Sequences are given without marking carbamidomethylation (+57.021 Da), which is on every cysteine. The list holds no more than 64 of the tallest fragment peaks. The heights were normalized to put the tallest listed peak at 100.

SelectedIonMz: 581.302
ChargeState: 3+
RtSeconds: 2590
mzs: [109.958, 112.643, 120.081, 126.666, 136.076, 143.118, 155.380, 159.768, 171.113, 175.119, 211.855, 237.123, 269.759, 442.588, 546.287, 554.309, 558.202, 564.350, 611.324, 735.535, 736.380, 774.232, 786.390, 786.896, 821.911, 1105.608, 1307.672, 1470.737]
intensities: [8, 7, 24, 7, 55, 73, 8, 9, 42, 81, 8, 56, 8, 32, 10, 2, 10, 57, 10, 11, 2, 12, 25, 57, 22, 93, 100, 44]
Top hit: VATYSDVNRGDYLIR
Conf.: 99%
Explained intensity: 68%
Cleavages seen: 7 of 14
From protein: S-adenosyl-l-methionine hydroxide adenosyltransferase C-terminal domain-containing protein (HMPREF9195_00383, A0AA87TH62)
Precursor neutral mass: 1740.884 Da
Order not shown by the fragments: S5-D6, V7-D11, Y12-I14
Matched peaks:
175.119 → y1
564.350 → y4
1105.608 → y9
1307.672 → y11
1470.737 → y12
786.390 → y13(2+)
821.911 → y14(2+)
171.113 → b2
143.118 → a2
136.076 → immonium Y

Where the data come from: Experimental condition: material: cell pellet. The protein sample was treated with trypsin for digestion. Measured on Q Exactive.